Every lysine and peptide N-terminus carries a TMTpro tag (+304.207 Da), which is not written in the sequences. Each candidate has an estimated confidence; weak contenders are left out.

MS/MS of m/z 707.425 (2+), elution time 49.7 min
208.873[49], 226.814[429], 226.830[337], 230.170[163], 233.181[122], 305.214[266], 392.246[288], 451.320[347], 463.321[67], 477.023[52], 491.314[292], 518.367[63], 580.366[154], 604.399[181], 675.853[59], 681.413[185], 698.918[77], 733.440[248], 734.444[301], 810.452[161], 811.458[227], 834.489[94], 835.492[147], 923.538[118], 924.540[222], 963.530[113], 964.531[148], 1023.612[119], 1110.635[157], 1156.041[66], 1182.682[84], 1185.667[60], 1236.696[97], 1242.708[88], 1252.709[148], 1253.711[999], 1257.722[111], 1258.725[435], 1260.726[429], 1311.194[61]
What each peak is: [(305.21, "cleaved tag"), (392.25, "b1+"), (451.32, "y1+"), (463.32, "a2+"), (491.31, "b2+"), (580.37, "y2+"), (604.40, "b3+"), (681.41, "y3+"), (698.92, "precursor-NH3++"), (733.44, "b4+"), (810.45, "y4+"), (834.49, "b5+"), (923.54, "y5+"), (963.53, "b6+")]
Peptide: SVIETEK
P(correct): 99%
Monoisotopic mass: 1412.8372 Da | Intensity explained: 33%

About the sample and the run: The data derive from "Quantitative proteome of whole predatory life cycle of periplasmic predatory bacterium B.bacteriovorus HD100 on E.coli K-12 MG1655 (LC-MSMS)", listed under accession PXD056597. Sample: Bdellovibrio bacteriovorus HD100. Enzymatic digestion was performed using trypsin. Spectra were acquired on Orbitrap Fusion Lumos.